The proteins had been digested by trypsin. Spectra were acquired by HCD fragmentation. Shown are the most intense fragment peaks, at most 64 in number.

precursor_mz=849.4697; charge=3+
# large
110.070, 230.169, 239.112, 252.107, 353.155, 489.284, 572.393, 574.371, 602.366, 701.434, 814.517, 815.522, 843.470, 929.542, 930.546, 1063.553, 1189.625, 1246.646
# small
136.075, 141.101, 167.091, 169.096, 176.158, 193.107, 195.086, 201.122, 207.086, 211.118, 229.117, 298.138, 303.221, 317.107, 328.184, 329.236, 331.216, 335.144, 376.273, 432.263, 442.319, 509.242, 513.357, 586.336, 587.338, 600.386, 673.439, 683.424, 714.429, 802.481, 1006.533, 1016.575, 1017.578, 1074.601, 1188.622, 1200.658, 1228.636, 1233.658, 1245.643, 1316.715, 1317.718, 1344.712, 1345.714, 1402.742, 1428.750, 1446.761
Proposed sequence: (tmt)-VLASNEYGIGLPAETTEPVK(tmt)
Confidence: near certain
Theoretical neutral mass: 2545.4045 Da | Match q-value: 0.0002 | Observed mass: 2545.387 Da | Order not fixed by the main ion series: I9-G10, P12-T15, P18-V19
Ion assignments:
136.075	imm Y
230.169	tag ion
329.236	b_1
376.273	y_1
442.319	b_2
513.357	b_3
572.393	y_3
600.386	b_4
683.424	y_4-H2O
701.434	y_4
714.429	b_5
802.481	y_5
843.470	b_6
1006.533	b_7
1063.553	b_8
1200.658	y_9
1233.658	b_10